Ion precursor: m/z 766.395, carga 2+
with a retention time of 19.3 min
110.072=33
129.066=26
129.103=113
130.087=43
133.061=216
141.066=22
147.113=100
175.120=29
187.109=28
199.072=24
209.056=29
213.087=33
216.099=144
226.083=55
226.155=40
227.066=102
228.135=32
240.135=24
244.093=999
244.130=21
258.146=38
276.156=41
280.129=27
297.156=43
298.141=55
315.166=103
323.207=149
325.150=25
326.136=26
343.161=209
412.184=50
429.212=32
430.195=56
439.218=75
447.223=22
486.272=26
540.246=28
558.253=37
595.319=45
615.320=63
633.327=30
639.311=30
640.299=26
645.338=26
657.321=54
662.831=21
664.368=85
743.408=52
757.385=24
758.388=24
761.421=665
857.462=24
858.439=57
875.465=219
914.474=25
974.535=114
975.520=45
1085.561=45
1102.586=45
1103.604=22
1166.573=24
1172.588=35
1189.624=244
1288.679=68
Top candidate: DQVSQVNPPKYEK (confident, 99%)
Modifications: none
Calculated monoisotopic mass: 1530.7678 Da
Explained intensity: 81%
Backbone bonds with an ion: 10 of 12
Source protein: Myosin heavy chain isoform J (Mhc, A0A1B1NJB2)
Precursor neutral mass: 1530.775 Da
Peak annotations: 129.103 (y1-H2O) | 130.087 (y1-NH3) | 147.113 (y1) | 187.109 (int(VS)) | 216.099 (a2) | 226.083 (b2-H2O) | 226.155 (int(PK)) | 227.066 (b2-NH3) | 228.135 (int(QV)) | 244.093 (b2) | 258.146 (y2-H2O) | 276.156 (y2) | 315.166 (a3) | 323.207 (int(PPK)) | 325.150 (b3-H2O) | 326.136 (b3-NH3) | 343.161 (b3) | 412.184 (b4-H2O) | 429.212 (int(SQVN)) | 430.195 (b4) | 439.218 (y3) | 486.272 (int(PPKY)) | 540.246 (b5-H2O) | 558.253 (b5) | 595.319 (y10(2+)) | 639.311 (b6-H2O) | 640.299 (b6-NH3) | 657.321 (b6) | 664.368 (y5) | 743.408 (y6-H2O) | 757.385 (precursor-H2O(2+)) | 761.421 (y6) | 858.439 (y7-NH3) | 875.465 (y7) | 974.535 (y8) | 1085.561 (y9-NH3) | 1102.586 (y9) | 1172.588 (y10-NH3) | 1189.624 (y10)

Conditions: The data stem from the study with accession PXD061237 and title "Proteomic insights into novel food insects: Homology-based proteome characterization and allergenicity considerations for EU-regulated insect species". Dried whole insects milled to powder; heterogeneous phase digestion with trypsin after TCEP reduction and IAA alkylation; nano-HPLC C18 (short 12 min or long 92 min gradient), Q Exactive DDA top 10. Experimental condition: material: dried whole insect powder. The protease used was trypsin. Instrument | Q Exactive HF.